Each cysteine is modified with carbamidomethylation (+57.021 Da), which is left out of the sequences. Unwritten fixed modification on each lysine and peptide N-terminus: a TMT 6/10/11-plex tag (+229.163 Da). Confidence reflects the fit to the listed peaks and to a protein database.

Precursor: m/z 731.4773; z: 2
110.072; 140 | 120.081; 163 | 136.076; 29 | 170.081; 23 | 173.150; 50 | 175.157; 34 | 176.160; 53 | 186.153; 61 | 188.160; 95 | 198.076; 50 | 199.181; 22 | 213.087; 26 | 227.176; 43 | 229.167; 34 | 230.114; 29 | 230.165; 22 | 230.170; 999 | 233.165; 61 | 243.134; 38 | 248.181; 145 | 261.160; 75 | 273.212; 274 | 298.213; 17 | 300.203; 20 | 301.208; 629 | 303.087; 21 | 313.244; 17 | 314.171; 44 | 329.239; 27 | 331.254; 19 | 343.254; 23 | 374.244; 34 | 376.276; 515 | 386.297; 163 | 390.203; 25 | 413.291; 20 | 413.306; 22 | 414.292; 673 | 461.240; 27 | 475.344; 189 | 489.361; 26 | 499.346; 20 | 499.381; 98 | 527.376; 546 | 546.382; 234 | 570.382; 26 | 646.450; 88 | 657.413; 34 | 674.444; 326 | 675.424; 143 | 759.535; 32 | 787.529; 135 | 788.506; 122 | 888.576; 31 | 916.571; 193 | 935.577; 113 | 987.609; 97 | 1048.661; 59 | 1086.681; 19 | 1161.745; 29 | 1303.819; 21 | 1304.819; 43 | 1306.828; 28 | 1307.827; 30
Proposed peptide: ALLFLEAVK
ID confidence: 99%
Formula: C65[13C]8H122N12[15N]2O16
Precursor error: +1.9 ppm
Matched intensity: 84%
Cleavages seen: 8 of 8
Source protein: Erythrocyte membrane-associated antigen (PF3D7_0703500, Q8IC35)
Location: 1906-1914
Taxon: Plasmodium falciparum
Residues whose order the peaks leave open: none
Fragment matches:
immonium F	120.081
int LL-CO	199.181
int LL	227.176
intact tag	230.170
int LF-CO	233.165
int LE	243.134
int LF	261.160
a1	273.212
b1	301.208
int LEA	314.171
int LLF	374.244
y1	376.276
a2	386.297
int FLE	390.203
b2	414.292
int FLEA	461.240
y2	475.344
a3	499.381
b3	527.376
y3	546.382
a4	646.450
y4-H2O	657.413
b4	674.444
y4	675.424
a5	759.535
b5	787.529
y5	788.506
a6	888.576
b6	916.571
y6	935.577
b7	987.609
y7	1048.661
b8	1086.681
y8	1161.745

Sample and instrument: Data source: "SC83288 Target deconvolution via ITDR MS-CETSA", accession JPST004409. Species: Plasmodium falciparum. Sample conditions: run type: fraction series; material: live cells; treatment: SC83288 dose series and vehicle (DMSO); thermal challenge temperature: 37 °C; TMT channels: 10-point SC83288 concentration range and DMSO; fraction: 8. The protein sample was treated with trypsin for digestion. Instrument: Q Exactive (fragmentation by HCD).